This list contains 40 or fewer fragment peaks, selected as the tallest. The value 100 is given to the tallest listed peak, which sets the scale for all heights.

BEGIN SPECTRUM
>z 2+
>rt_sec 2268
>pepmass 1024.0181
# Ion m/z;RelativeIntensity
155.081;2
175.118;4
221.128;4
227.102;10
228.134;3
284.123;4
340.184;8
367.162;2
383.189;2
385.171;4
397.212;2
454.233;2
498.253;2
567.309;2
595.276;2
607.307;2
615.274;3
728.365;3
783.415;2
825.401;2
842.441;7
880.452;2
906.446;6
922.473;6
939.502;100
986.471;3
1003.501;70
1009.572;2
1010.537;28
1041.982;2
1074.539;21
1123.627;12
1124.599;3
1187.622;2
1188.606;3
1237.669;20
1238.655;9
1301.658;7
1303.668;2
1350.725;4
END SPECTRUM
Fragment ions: 939.502 y8-CH4SO; 1003.501 y8; 1010.537 y9-CH4SO; 1074.539 y9; 1237.669 y11-CH4SO; 1123.627 y10-CH4SO; 1238.655 b12; 340.184 internal PEL; 1301.658 y11; 906.446 y7; 175.118 y1; 385.171 internal TGPE; 284.123 internal GPE; 221.128 a2; 728.365 b7-H2O; 615.274 b6-H2O; 986.471 y8-NH3; 567.309 internal PELNL; 1187.622 y10
Putative peptide: TFTGPELNLAPPPINM[Oxidation]YR
Conf.: 0.90
Mods: oxidation on M16
Formula: C93H143N23O27S
Calculated monoisotopic mass: 2046.0244 Da
Mass error: -1.4 ppm
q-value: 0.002
Protein match: Meiotic activator RIM4 (RIM4, P38741)
Position in protein: 450-467
Species: Saccharomyces cerevisiae
Precursor neutral mass: 2046.022 Da

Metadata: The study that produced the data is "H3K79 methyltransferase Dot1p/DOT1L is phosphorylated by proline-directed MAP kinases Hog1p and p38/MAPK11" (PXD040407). The sample material stems from Saccharomyces cerevisiae. The sample: material: purified Dot1p protein (gel band). The protease used was trypsin. Mass spectrometer: Q Exactive HF.